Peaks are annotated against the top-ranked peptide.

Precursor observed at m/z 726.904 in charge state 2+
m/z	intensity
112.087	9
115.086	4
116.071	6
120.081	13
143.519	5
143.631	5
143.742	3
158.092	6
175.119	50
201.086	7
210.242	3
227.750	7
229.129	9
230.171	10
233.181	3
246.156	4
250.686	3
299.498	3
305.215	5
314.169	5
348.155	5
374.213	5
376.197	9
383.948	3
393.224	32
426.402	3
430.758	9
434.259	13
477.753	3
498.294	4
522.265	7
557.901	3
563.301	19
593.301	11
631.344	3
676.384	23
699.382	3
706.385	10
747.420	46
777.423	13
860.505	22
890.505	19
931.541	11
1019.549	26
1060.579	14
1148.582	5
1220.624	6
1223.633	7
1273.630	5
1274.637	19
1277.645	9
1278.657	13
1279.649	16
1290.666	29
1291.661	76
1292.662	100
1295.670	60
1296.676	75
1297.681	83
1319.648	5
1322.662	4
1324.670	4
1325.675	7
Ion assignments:
| m/z | ion |
|---|---|
| 175.119 | y1 |
| 747.420 | b4 |
| 393.224 | y3 |
| 1019.549 | y9 |
| 676.384 | b3 |
| 860.505 | b5 |
| 563.301 | b2 |
| 890.505 | y8 |
| 1060.579 | b7 |
| 777.423 | y7 |
| 120.081 | imm(F) |
| 434.259 | b1 |
| 931.541 | b6 |
| 593.301 | y5 |
| 706.385 | y6 |
| 229.129 | y2-17 |
| 376.197 | y3-17 |
| 112.087 | imm(R-17) |
| 522.265 | y4 |
| 158.092 | y1-17 |
| 305.215 | intact tag |
| 314.169 | internal Q(deam)LA |
| 348.155 | internal AEF |
| 246.156 | y2 |
Best candidate: (tmtpro)-EQ(deam)LAIAEFAR, high, 99%
Chemical formula: C59[13C]7H106N14[15N]2O20 | Monoisotopic mass: 1451.7945 Da | Cleavages seen: 9 of 9 | Species: Homo sapiens | Precursor neutral mass: 1451.793 Da

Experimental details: Species: Homo sapiens. Experimental condition: material: cells. Protein cleavage by trypsin. For these spectra the fragmentation method was HCD.